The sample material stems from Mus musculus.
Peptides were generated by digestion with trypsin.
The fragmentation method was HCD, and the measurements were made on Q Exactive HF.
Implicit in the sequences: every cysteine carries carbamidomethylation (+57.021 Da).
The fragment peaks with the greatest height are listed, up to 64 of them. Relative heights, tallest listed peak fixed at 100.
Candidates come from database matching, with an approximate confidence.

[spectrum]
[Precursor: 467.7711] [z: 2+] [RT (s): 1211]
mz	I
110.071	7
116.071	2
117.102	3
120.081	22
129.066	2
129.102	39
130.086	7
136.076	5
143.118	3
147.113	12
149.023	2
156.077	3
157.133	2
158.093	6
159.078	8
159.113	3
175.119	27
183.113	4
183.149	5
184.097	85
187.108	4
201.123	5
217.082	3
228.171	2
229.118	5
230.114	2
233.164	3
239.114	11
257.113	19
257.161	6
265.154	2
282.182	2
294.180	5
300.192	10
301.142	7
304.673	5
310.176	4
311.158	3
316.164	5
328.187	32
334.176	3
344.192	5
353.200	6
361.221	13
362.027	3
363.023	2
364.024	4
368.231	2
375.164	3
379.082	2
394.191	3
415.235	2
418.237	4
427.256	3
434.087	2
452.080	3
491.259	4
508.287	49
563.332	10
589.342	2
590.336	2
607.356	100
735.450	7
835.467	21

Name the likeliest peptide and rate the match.
VK[Succinyl]VFSVR [confident, 99%]

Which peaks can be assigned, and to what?
607.36 (y5), 508.29 (y4), 328.19 (b2), 175.12 (y1), 120.08 (imm F), 835.47 (y6), 361.22 (y3), 300.19 (a2), 158.09 (y1-NH3), 257.16 (y2-NH3), 344.19 (y3-NH3), 316.16 (internal-VFS-H2O), 418.24 (y6++), 310.18 (b2-H2O), 491.26 (y4-NH3), 187.11 (internal-SV), 427.26 (b3), 334.18 (internal-VFS), 159.11 (internal-SV-CO), 311.16 (b2-NH3), 590.34 (y5-NH3), 589.34 (y5-H2O)